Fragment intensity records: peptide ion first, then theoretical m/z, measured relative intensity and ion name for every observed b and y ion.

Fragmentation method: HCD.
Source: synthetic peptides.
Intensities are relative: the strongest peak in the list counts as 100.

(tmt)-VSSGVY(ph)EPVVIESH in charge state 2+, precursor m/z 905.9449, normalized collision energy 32
156.077	100	y1+
243.109	96	y2+
329.239	23	b1+
372.151	46	y3+
416.271	12	b2+
485.235	44	y4+
503.303	9	b3+
560.324	7	b4+
584.304	31	y5+
659.393	26	b5+
780.425	11	y7+
902.422	15	b6+
1031.465	83	b7+
1128.518	4	b8+
1227.586	44	b9+
1326.654	38	b10+
1439.739	20	b11+
1482.651	3	y13+
1568.781	17	b12+
1655.813	4	b13+

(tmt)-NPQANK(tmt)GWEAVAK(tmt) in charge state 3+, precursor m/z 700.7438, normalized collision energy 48
344.213	100	b1+
376.276	39	y1+
441.266	12	b2+
447.313	41	y2+
546.381	17	y3+
569.324	19	b3+
617.418	19	y4+
640.362	9	b4+
677.885	3	b8++
742.407	4	b9++
746.461	9	y5+
754.405	8	b5+
932.540	3	y6+
989.562	5	y7+

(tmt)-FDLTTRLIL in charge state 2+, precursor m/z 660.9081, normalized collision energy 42
132.102	5	y1+
245.186	12	y2+
377.239	31	b1+
482.277	68	b6++
492.266	100	b2+
514.371	8	y4+
538.819	11	b7++
595.361	12	b8++
605.350	53	b3+
615.419	6	y5+
706.397	55	b4+
716.466	32	y6+
807.445	17	b5+
829.551	77	y7+
944.578	13	y8+

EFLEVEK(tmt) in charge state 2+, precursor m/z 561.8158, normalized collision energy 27
277.118	43	b2+
367.218	2	y4++
376.276	36	y1+
390.202	17	b3+
423.760	7	y5++
497.295	2	y6++
505.318	100	y2+
519.245	15	b4+
604.387	79	y3+
618.313	4	b5+
733.429	51	y4+
846.513	16	y5+

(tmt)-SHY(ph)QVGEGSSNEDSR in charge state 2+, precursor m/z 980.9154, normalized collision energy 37
175.119	14	y1+
262.151	100	y2+
317.202	24	b1+
377.178	13	y3+
454.261	25	b2+
506.221	4	y4+
697.291	13	b3+
707.295	5	y6+
794.328	8	y7+
825.349	19	b4+
851.349	21	y8+
924.418	14	b5+
1037.413	22	y10+
1110.482	6	b7+
1136.481	9	y11+
1264.540	8	y12+
1507.570	8	y13+
1699.680	10	b13+

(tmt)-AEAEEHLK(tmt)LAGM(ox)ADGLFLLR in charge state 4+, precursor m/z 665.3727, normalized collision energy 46
175.119	55	y1+
288.203	11	y2+
301.207	17	b1+
401.287	13	y3+
430.250	49	b2+
448.719	66	b6++
456.263	32	b8+++
493.957	8	b9+++
501.287	47	b3+
505.261	8	b7++
517.636	4	b10+++
536.643	4	b11+++
548.355	21	y4+
630.330	81	b4+
661.440	4	y5+
683.890	9	b8++
718.461	53	y6+
740.432	2	b9++
759.372	100	b5+
775.951	2	b10++
833.488	8	y7+
896.431	9	b6+
904.525	8	y8+

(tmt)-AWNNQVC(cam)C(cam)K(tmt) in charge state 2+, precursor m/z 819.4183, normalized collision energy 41
301.207	100	b1+
376.276	63	y1+
487.287	34	b2+
536.306	43	y2+
601.330	40	b3+
696.337	94	y3+
715.372	32	b4+
795.405	49	y4+
843.431	55	b5+
1037.507	11	y6+
1337.629	13	y8+

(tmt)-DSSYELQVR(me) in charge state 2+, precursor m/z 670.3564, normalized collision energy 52
189.135	100	y1+
288.203	7	y2+
345.197	60	b1+
416.262	3	y3+
432.229	33	b2+
519.261	77	b3+
529.346	6	y4+
658.388	2	y5+
682.325	35	b4+
811.367	32	b5+
924.451	2	b6+
995.516	2	y8+

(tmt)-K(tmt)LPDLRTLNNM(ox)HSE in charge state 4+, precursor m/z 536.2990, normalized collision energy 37
148.060	6	y1+
235.092	11	y2+
294.218	6	b1++
350.760	8	b2++
372.151	4	y3+
394.597	2	b6+++
456.800	100	b4++
465.974	1	b8+++
503.989	11	b9+++
513.342	2	b5++
542.003	36	b10+++
591.015	7	b11+++
615.798	3	y10++
755.479	5	b9++
812.501	8	b10++
912.592	2	b4+

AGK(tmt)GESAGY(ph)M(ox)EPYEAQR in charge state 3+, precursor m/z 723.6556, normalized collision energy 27
175.119	11	y1+
303.178	8	y2+
374.215	27	y3+
382.190	23	y6++
444.243	9	b8++
486.324	8	b3+
503.257	13	y4+
565.758	32	b9++
639.275	37	b10++
670.255	19	y10++
672.388	21	b5+
703.797	69	b11++
705.773	24	y11++
749.289	19	y12++
752.323	12	b12++
759.420	25	b6+
763.373	100	y6+
830.457	37	b7+
833.855	10	b13++
892.416	29	y7+
898.376	15	b14++
1039.451	14	y8+
1339.502	18	y10+